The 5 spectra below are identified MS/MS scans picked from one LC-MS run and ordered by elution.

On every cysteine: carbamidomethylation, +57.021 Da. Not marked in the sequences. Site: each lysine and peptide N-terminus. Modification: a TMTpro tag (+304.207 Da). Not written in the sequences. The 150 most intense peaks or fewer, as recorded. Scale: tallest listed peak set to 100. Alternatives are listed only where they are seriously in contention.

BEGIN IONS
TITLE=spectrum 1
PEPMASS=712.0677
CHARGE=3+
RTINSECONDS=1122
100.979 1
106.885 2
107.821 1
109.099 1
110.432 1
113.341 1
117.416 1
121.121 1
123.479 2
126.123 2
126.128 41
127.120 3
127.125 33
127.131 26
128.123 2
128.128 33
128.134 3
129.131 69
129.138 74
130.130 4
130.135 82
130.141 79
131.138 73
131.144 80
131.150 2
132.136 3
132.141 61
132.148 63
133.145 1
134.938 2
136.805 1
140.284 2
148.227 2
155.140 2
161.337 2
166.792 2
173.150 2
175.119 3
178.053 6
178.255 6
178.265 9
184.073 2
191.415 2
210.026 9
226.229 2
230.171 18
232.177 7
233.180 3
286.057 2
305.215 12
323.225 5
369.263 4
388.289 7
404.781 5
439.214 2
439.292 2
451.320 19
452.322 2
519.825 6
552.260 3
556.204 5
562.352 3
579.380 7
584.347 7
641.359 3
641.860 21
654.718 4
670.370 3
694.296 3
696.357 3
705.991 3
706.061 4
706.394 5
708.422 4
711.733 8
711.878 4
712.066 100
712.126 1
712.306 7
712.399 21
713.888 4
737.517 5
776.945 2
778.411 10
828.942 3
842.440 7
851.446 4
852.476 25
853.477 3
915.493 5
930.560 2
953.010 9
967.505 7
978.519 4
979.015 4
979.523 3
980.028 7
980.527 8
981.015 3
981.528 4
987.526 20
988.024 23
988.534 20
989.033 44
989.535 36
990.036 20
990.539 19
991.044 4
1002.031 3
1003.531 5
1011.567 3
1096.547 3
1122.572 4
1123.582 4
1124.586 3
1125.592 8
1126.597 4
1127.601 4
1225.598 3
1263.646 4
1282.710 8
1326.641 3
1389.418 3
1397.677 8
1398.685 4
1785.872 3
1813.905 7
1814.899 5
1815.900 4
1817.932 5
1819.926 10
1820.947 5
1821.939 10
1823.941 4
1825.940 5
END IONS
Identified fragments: 451.320: y1 +K, 579.380: y2 +Q, 708.422: y3 +E, 852.476: y5 +GS, 967.505: y6 +D, 1096.547: y7 +E, 1225.598: y8 +E, 1326.641: y9 +T, 1397.677: y10 +A, 737.517: b1 +K, 369.263: b1 2+, 404.781: b2 2+ +A, 519.825: b4 2+ +TE, 584.347: b5 2+ +E, 1282.710: b6 +D, 641.860: b6 2+, 670.370: b7 2+ +G, 713.888: b8 2+ +S, 778.411: b9 2+ +E, 842.440: b10 2+ +Q, 562.352: y2-NH3, 706.061: p-H2O 3+, 712.066: p 3+, 305.215: cleaved tag, 126.123: reporter, 126.128: reporter, 127.120: reporter, 127.125: reporter, 127.131: reporter, 128.123: reporter, 128.128: reporter, 128.134: reporter, 129.131: reporter, 129.138: reporter, 130.130: reporter, 130.135: reporter, 130.141: reporter, 131.138: reporter, 131.144: reporter, 131.150: reporter, 132.136: reporter, 132.141: reporter, 132.148: reporter, 133.145: reporter, 452.322: y1 iso1, 706.394: p-H2O 3+ iso1, 712.399: p 3+ iso1, 853.477: y5 iso1, 1398.685: y10 iso1
Best candidate: KATEEDGSEQK (confidence 0.99)
Precursor mass error: +3.6 ppm | Share of listed intensity explained: 68%

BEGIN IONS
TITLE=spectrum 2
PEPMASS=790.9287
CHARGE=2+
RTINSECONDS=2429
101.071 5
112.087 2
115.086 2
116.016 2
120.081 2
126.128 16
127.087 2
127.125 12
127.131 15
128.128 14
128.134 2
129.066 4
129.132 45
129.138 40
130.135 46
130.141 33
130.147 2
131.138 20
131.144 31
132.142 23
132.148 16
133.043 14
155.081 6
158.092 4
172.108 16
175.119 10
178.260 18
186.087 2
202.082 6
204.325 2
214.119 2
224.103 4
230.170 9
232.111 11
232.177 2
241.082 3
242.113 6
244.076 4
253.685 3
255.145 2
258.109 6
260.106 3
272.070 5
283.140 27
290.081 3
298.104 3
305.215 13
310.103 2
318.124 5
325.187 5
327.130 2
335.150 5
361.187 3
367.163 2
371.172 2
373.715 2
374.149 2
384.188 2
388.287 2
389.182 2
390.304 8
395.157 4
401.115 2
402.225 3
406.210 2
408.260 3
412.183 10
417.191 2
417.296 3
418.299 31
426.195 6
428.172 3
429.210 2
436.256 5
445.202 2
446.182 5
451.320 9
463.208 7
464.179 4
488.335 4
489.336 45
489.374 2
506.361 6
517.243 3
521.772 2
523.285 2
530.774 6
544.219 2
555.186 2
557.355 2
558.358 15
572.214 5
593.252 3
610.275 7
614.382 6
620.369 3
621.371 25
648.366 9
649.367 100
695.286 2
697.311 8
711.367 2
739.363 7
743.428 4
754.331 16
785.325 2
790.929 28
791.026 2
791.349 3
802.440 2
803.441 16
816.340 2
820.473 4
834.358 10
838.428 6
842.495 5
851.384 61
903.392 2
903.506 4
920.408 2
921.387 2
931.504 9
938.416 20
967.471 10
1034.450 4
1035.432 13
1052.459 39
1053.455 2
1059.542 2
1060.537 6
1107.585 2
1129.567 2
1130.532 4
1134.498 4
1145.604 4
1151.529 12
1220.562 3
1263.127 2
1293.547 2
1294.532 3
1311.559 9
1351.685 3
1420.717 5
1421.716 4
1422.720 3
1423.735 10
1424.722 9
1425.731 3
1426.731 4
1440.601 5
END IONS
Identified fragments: 451.320: y1 +K, 614.382: y2 +Y, 743.428: y3 +E, 842.495: y4 +V, 1145.604: y7 +SSE, 436.256: b1 +M, 523.285: b2 +S, 739.363: b4 +SE, 838.428: b5 +V, 967.471: b6 +E, 1130.532: b7 +Y, 408.260: a1, 711.367: a4, 790.929: p 2+, 305.215: cleaved tag, 126.128: reporter, 127.125: reporter, 127.131: reporter, 128.128: reporter, 128.134: reporter, 129.132: reporter, 129.138: reporter, 130.135: reporter, 130.141: reporter, 130.147: reporter, 131.138: reporter, 131.144: reporter, 132.142: reporter, 132.148: reporter
Best candidate: MSSEVEYK (confidence 0.90)
Precursor mass error: +1.0 ppm | Share of listed intensity explained: 33%

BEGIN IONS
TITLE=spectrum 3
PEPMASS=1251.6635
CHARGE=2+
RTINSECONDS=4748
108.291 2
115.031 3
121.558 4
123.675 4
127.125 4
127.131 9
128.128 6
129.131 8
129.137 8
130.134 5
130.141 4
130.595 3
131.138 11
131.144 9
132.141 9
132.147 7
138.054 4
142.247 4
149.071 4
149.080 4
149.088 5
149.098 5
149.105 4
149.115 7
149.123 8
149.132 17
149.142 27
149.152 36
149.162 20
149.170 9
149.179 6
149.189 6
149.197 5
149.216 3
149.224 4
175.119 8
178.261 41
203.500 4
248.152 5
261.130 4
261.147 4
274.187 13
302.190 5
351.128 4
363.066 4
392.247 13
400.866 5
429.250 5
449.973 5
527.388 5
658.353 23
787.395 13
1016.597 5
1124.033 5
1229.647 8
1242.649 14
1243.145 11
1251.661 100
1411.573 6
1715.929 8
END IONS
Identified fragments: 175.119: y1 +R, 274.187: y2 +V, 658.353: y6, 787.395: y7 +E, 392.247: b1 +S, 1016.597: b7, 1715.929: b12, 1242.649: p-H2O 2+, 1251.661: p 2+, 127.125: reporter, 127.131: reporter, 128.128: reporter, 129.131: reporter, 129.137: reporter, 130.134: reporter, 130.141: reporter, 131.138: reporter, 131.144: reporter, 132.141: reporter, 132.147: reporter, 1243.145: p-H2O 2+ iso1
Best candidate: SPETIALIWERDEPGTEVR (confidence 0.90)
Precursor mass error: +1.5 ppm | Share of listed intensity explained: 49%

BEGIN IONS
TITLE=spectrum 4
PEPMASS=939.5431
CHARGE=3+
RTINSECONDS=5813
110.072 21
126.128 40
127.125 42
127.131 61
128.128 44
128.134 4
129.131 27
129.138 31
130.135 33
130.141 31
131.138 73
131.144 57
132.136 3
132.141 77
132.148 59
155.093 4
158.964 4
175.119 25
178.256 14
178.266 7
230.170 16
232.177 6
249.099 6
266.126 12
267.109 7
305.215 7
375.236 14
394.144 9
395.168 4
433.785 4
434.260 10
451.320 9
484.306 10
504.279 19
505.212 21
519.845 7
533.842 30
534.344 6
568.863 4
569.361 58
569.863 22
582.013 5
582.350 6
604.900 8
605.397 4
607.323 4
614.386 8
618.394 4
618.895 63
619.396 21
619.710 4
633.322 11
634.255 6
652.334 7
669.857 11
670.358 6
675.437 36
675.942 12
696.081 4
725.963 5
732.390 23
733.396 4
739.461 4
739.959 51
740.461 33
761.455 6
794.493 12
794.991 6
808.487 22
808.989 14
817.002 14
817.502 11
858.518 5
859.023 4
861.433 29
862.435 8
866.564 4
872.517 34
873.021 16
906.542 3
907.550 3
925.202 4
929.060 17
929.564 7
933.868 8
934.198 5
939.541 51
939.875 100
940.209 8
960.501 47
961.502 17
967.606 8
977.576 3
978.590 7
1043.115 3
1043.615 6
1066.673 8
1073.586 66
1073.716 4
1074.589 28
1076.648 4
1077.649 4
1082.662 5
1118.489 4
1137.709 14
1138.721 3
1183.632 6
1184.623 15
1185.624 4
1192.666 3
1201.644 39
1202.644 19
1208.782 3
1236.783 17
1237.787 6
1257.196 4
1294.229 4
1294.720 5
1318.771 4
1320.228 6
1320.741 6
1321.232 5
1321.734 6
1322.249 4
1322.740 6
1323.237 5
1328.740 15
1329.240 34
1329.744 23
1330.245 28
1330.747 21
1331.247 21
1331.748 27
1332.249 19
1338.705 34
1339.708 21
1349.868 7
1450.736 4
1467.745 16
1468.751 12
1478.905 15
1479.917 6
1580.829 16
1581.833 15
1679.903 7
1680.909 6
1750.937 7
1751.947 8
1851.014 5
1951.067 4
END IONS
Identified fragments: 175.119: y1 +R, 375.236: y3 +TV, 504.279: y4 +E, 633.322: y5 +E, 732.390: y6 +V, 861.433: y7 +E, 960.501: y8 +V, 1073.586: y9 +L, 1201.644: y10 +Q, 1338.705: y11 +H, 669.857: y11 2+, 1467.745: y12 +E, 1580.829: y13 +L, 1679.903: y14 +V, 1750.937: y15 +A, 1951.067: y17 +TV, 434.260: b1 +E, 866.564: b2 +K, 433.785: b2 2+, 967.606: b3 +T, 484.306: b3 2+, 1066.673: b4 +V, 533.842: b4 2+, 1137.709: b5 +A, 569.361: b5 2+, 1236.783: b6 +V, 618.895: b6 2+, 1349.868: b7 +L, 675.437: b7 2+, 1478.905: b8 +E, 739.959: b8 2+, 808.487: b9 2+ +H, 872.517: b10 2+ +Q, 929.060: b11 2+ +L, 978.590: b12 2+ +V, 1043.115: b13 2+ +E, 1183.632: y10-H2O, 1184.623: y10-NH3, 1208.782: a6, 933.868: p-NH3 3+, 939.541: p 3+, 249.099: int(EH-H2O), 266.126: int(HQ), 267.109: int(EH), 395.168: int(EHQ), 110.072: imm(H), 305.215: cleaved tag, 126.128: reporter, 127.125: reporter, 127.131: reporter, 128.128: reporter, 128.134: reporter, 129.131: reporter, 129.138: reporter, 130.135: reporter, 130.141: reporter, 131.138: reporter, 131.144: reporter, 132.136: reporter, 132.141: reporter, 132.148: reporter, 534.344: b4 2+ iso1, 569.863: b5 2+ iso1, 619.396: b6 2+ iso1, 670.358: y11 2+ iso1, 675.942: b7 2+ iso1, 733.396: y6 iso1, 740.461: b8 2+ iso1, 808.989: b9 2+ iso1, 862.435: y7 iso1, 873.021: b10 2+ iso1, 929.564: b11 2+ iso1, 934.198: p-NH3 3+ iso1, 939.875: p 3+ iso1, 940.209: p 3+ iso2, 961.502: y8 iso1, 1043.615: b13 2+ iso1, 1074.589: y9 iso1, 1138.721: b5 iso1, 1185.624: y10-NH3 iso1, 1202.644: y10 iso1, 1237.787: b6 iso1, 1339.708: y11 iso1, 1468.751: y12 iso1, 1479.917: b8 iso1, 1581.833: y13 iso1, 1680.909: y14 iso1, 1751.947: y15 iso1
Best candidate: EKTVAVLEHQLVEVEETVR (confidence 0.99)
Precursor mass error: +4.8 ppm | Share of listed intensity explained: 79%

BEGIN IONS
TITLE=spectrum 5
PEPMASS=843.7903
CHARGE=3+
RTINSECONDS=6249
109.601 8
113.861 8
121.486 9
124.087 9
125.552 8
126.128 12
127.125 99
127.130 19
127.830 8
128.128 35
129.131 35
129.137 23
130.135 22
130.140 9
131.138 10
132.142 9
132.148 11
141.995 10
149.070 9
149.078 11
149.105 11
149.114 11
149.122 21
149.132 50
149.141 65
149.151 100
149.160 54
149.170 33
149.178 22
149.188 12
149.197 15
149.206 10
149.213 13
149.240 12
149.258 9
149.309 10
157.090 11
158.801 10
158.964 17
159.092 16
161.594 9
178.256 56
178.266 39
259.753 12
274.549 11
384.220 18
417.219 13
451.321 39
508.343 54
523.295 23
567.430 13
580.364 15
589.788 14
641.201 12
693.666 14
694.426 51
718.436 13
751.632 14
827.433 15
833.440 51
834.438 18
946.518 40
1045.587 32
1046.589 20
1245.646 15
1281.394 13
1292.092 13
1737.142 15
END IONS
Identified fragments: 451.321: y1 +K, 508.343: y2 +G, 694.426: y3 +W, 833.440: b5, 946.518: b6 +L, 1045.587: b7 +V, 159.092: imm(W), 126.128: reporter, 127.125: reporter, 127.130: reporter, 128.128: reporter, 129.131: reporter, 129.137: reporter, 130.135: reporter, 130.140: reporter, 131.138: reporter, 132.142: reporter, 132.148: reporter, 834.438: b5 iso1, 1046.589: b7 iso1
Best candidate: QEEAALVSQEFAEVWGK (confidence 0.90)
Precursor mass error: +3.3 ppm | Share of listed intensity explained: 40%

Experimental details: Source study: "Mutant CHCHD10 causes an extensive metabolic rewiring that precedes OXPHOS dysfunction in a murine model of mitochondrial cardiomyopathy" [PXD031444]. organism=Mus musculus. Sample conditions: material: heart. Proteolytic enzyme: trypsin. These are HCD spectra acquired on Orbitrap Fusion Lumos.